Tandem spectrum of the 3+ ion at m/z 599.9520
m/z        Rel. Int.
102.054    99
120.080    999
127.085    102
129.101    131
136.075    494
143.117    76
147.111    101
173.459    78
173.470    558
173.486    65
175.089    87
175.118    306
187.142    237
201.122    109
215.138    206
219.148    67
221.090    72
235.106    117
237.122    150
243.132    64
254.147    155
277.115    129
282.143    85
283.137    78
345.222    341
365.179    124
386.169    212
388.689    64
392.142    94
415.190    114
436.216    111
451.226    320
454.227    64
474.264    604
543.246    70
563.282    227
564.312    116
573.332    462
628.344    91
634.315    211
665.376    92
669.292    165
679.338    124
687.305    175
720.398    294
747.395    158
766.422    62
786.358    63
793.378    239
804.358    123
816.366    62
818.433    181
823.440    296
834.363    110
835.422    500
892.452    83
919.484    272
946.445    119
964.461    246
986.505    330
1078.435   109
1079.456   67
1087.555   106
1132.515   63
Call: (cam)-NKDQGSFEDFVEGLR (prob. 65%); alternatively NK(cam)DQGSFEDFVEGLR (prob. 5%)
Same sequence; the site is what is uncertain.
Observed mass: 1796.834 Da
Annotated peaks (best match): 102.054 E immonium, 120.080 F immonium, 175.118 y1, 235.106 SF internal, 277.115 FE internal, 283.137 b2-NH3, 345.222 y3, 392.142 FED internal, 415.190 b3, 474.264 y4, 543.246 b4, 573.332 y5, 669.292 b6-H2O, 687.305 b6, 720.398 y6, 816.366 b7-H2O, 834.363 b7, 835.422 y7, 946.445 y8-H2O, 964.461 y8, 1078.435 b9

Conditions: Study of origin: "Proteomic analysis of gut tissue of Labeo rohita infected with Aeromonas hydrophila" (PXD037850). Taxonomy: Labeo rohita. Sample details: material: intestine tissue; treatment: vehicle (PBS injection); time: 48 hours post infection. Enzyme: trypsin. The spectra come from Orbitrap Fusion, and fragmentation was by HCD.